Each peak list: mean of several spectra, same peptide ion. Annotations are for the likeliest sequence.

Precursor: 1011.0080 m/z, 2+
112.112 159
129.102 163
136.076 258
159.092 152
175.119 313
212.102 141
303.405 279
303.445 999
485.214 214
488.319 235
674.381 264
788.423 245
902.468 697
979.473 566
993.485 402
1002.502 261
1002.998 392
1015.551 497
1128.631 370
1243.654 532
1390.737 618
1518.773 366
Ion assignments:
- y8, 902.47
- y12, 1390.74
- y11, 1243.65
- y9, 1015.55
- prec-NH3++ 13C, 1003.00
- y10, 1128.63
- y13, 1518.77
- y1, 175.12
- y6, 674.38
- prec-NH3++, 1002.50
- y7, 788.42
- y4, 488.32
- b5-H2O, 485.21
- imm. W, 159.09
- b3-H2O, 212.10
Candidate: AGTSWQFDLLNNGETVLR (prob. 0.99)
PTMs: none
Formula: C89H137N25O29
Calculated mass: 2020.0014 Da
Cleavages seen: 10 of 17
Stretches of unproven order: A1-W5, G13-E14, T15-L17

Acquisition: The sample derives from Escherichia coli. Ions fragmented via HCD.